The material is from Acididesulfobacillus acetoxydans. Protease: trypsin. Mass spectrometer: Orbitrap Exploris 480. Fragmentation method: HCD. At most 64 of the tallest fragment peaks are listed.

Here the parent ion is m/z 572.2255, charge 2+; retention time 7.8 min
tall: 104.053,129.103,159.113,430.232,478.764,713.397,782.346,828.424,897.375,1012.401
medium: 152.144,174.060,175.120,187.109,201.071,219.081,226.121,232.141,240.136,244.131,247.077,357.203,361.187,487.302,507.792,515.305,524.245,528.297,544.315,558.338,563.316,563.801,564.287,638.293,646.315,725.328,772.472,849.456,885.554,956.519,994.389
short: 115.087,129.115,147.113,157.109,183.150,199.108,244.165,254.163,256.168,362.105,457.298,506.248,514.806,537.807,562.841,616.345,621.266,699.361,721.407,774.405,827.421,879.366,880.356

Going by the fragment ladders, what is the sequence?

The precursor ion at m/z 572.2255 carries charge 2+, so its neutral mass is 1142.436 Da.

y ladder, read from the C-terminal end, beginning with water plus a proton (19.018):
y1 175.120: +156.102 = R
y2 232.141: +57.021 = G
y3 361.187: +129.046 = E
y4 524.245: +163.058 = Y
y5 638.293: +114.048 = N
y6 725.328: +87.035 = S
y7 782.346: +57.018 = G
y8 897.375: +115.029 = D
y9 1012.401: +115.026 = D
Beyond the last y ion, up to the whole peptide (MH+): 131.04 = M

For the b series, read from the N-terminus and start from a proton (1.007):
b2 247.077: +246.070 = tentatively D + M, order unknown
b3 362.105: +115.028 = D

The peptide assignment is MDDGSNYEGR, for which the calculated mass is 1142.430 Da.

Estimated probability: 99%
Interpreted peaks: 175.120: y1 +R, 232.141: y2 +G, 361.187: y3 +E, 524.245: y4 +Y, 638.293: y5 +N, 725.328: y6 +S, 782.346: y7 +G, 897.375: y8 +D, 1012.401: y9 +D, 247.077: b2 +MD, 362.105: b3 +D, 157.109: y1-H2O, 506.248: y4-H2O, 621.266: y5-NH3, 879.366: y8-H2O, 880.356: y8-NH3, 994.389: y9-H2O, 219.081: a2, 104.053: M immonium, 129.115: R immonium
Looks chimeric with: SVKDPEALQR (2+, m/z 571.81): 187.109: b2, 430.232: b4, 487.302: y4, 616.345: y5, 713.397: y6, 828.424: y7, 956.519: y8